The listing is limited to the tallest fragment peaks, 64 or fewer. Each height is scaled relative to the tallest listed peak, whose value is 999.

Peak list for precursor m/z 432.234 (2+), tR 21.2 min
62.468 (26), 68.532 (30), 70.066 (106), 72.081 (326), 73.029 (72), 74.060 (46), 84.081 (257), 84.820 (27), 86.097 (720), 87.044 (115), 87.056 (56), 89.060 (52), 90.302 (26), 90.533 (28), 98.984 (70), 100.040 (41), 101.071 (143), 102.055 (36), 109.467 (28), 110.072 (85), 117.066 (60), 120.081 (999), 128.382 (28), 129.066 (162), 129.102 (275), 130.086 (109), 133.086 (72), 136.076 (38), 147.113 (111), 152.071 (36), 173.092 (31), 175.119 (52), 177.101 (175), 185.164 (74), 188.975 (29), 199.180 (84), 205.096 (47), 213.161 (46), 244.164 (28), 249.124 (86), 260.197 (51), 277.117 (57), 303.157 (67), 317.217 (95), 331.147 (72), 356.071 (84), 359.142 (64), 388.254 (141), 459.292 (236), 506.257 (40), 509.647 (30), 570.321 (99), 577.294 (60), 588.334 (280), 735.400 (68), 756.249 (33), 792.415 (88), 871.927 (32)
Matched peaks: 84.08: imm(K-NH3), 86.10: imm(L/I), 101.07: a2, 102.06: imm(E), 120.08: imm(F), 129.07: b2, 129.10: y1-H2O, 130.09: y1-NH3, 147.11: y1, 177.10: internal GF-CO, 205.10: internal GF, 249.12: internal FE-CO, 260.20: y2, 277.12: internal FE, 317.22: y3, 388.25: y4, 459.29: y5, 570.32: y6-H2O, 588.33: y6, 735.40: y7, 792.42: y8
Putative peptide: AGFEAAGLK (prob. 0.99)
Modified residues: none | Monoisotopic mass: 862.4549 Da | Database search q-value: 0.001 | Taxon: Pseudoramibacter alactolyticus | Observed mass: 862.453 Da

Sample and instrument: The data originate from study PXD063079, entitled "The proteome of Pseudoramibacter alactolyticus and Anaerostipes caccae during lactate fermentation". Organisms in this study: Anaerostipes caccae and Pseudoramibacter alactolyticus. Sample conditions: material: cells; time: mid-exponential phase. Digested with trypsin. Acquisition details: instrument Q Exactive, fragmentation HCD.